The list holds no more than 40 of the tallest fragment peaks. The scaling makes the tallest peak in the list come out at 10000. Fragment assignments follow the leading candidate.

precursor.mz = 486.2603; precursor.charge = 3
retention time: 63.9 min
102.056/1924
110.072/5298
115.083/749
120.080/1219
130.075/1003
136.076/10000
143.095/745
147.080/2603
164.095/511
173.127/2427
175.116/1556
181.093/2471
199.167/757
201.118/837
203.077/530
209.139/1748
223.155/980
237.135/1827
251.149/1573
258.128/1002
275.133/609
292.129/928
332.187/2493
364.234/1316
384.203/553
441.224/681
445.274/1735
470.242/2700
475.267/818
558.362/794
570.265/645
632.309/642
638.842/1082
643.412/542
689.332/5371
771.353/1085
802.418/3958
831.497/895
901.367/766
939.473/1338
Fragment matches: imm(H) at 110.072; imm(Y) at 136.076; y1 at 175.116; IH-CO internal at 223.155; IH internal at 251.149; b2 at 292.129; LIH internal at 364.234; y9^2+ at 470.242; y6 at 632.309; y12-NH3^2+ at 638.842; y7 at 689.332; y8 at 802.418; y9 at 939.473
Proposed peptide: YQLIHLGGSNAQR, 0.99
Chemical formula: C63H101N21O19
Theoretical neutral mass: 1455.7583 Da
Error: +0.6 ppm
Explained intensity: 53%
Cleavages seen: 6 of 12
Observed mass: 1455.759 Da
Order not shown by the fragments: Y1-Q2, G8-Q12

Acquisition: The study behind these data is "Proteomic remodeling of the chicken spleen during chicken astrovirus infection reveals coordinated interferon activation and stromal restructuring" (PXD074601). Source species: Gallus gallus. Spleen homogenized in SDS buffer, FASP digestion with trypsin/LysC after TCEP reduction and MMTS alkylation; nanoAcquity UPLC RP-18 160 min gradient, Q Exactive, data-dependent top-12 MS/MS, label-free quantification. Experimental condition: strain: specific-pathogen-free White Leghorn; material: spleen; time: 4 days post-infection. The protease here was trypsin. Instrument = Q Exactive.